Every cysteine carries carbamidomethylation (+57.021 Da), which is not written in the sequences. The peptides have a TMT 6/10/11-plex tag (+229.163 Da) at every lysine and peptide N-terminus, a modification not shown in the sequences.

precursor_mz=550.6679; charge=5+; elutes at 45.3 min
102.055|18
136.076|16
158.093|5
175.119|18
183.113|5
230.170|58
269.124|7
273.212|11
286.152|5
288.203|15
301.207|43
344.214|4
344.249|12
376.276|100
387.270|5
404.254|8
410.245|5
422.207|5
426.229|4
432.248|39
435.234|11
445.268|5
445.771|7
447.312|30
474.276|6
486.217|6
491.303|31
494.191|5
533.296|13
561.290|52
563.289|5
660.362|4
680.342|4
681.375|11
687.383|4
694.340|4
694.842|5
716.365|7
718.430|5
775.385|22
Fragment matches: 376.28 is y1 +K, 491.30 is y2 +D, 718.43 is y5 +GGL, 301.21 is b1 +A, 432.25 is b2 +M, 561.29 is b3 +E, 660.36 is b4 +V, 775.39 is b5 +D, 694.34 is b10++, 474.28 is y2-NH3, 273.21 is a1, 404.25 is a2, 533.30 is a3, 286.15 is internal ER, 102.06 is E immonium, 136.08 is Y immonium, 230.17 is tag ion, 694.84 is b10++ isotope
Rank 1: AMEVDERPTEQYSDIGGLDK and a calcium ion in place of two protons (+37.947 Da), position not fixed by the fragments
How sure: 40%
Competing matches: other (prob. 60%)
Measured neutral mass: 2748.303 Da

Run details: Biological source: Mus musculus. Digested with trypsin. Recorded with HCD fragmentation (instrument: Q Exactive).